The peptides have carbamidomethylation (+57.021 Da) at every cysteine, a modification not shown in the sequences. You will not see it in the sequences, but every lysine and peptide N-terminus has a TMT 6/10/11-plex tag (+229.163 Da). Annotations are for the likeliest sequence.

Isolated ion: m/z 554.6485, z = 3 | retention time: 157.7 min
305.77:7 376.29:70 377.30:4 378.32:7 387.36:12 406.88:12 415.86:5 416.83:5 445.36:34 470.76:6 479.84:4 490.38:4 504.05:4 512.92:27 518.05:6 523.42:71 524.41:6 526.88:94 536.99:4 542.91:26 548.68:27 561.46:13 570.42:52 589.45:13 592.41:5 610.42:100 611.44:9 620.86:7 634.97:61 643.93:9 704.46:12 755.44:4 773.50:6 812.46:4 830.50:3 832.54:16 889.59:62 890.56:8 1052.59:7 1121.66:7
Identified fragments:
376.29 → y1 +K
523.42 → y2 +F
610.42 → y3 +S
305.77 → y3 2+
773.50 → y4 +Y
387.36 → y4 2+
830.50 → y5 +G
415.86 → y5 2+
479.84 → y6 2+ +Q
377.30 → b1 +F
490.38 → b2 +L
589.45 → b3 +V
704.46 → b4 +D
832.54 → b5 +Q
416.83 → b5 2+
889.59 → b6 +G
445.36 → b6 2+
1052.59 → b7 +Y
526.88 → b7 2+
570.42 → b8 2+ +S
592.41 → y3-H2O
755.44 → y4-H2O
812.46 → y5-H2O
406.88 → y5-H2O 2+
470.76 → y6-H2O 2+
518.05 → b7-H2O 2+
1121.66 → b8-H2O
561.46 → a3 or b8-H2O 2+
548.68 → precursor-H2O 3+
524.41 → y2 isotope
611.44 → y3 isotope
890.56 → b6 isotope
Sequence: FLVDQGYSFK - near certain
Theoretical neutral mass: 1660.9230 Da
Mass error: +0.4 ppm
Order not fixed by the main ion series: none

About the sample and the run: The sample originates from Homo sapiens. Proteins were digested with trypsin. Tandem mass spectra were obtained on Orbitrap Fusion Lumos by means of CID fragmentation. MS2 resolution: low (0.5 m/z tolerance).